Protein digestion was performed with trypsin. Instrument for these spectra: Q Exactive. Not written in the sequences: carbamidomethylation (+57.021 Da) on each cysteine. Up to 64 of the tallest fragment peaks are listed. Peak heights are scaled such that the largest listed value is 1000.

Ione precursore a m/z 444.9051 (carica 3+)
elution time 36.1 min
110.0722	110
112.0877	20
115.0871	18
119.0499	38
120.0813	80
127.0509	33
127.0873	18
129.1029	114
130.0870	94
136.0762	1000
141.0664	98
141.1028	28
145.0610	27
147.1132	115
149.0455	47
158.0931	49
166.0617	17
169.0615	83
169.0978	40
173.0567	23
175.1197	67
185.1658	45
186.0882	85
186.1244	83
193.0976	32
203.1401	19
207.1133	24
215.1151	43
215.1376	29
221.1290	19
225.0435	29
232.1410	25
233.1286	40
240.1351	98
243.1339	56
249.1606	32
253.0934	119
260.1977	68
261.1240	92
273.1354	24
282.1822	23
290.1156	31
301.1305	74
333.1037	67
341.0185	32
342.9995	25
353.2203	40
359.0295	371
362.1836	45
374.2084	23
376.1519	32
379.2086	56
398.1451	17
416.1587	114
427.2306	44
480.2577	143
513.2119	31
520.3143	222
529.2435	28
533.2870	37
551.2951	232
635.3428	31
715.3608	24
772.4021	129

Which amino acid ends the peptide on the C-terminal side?
Lysine (K).

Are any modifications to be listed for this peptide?
Modifications to report: none.

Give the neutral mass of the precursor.
1331.693 Da, found by subtracting 1.00728 from the m/z and multiplying the difference by 3.

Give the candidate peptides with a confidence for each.
ANVIYHDPYIK (confidence 0.99)

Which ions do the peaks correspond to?
136.0762 -> imm. Y, 520.3143 -> y4, 772.4021 -> y6, 253.0934 -> int(HD), 147.1132 -> y1, 129.1029 -> y1-H2O, 416.1587 -> int(YHD), 110.0722 -> imm. H, 130.0870 -> y1-NH3, 261.1240 -> int(PY), 186.0882 -> b2, 169.0615 -> b2-NH3, 301.1305 -> int(YH), 260.1977 -> y2, 158.0931 -> a2, 233.1286 -> int(PY-CO), 376.1519 -> int(DPY), 513.2119 -> int(YHDP), 635.3428 -> y5, 529.2435 -> int(IYHD), 273.1354 -> int(YH-CO), 374.2084 -> int(PYI)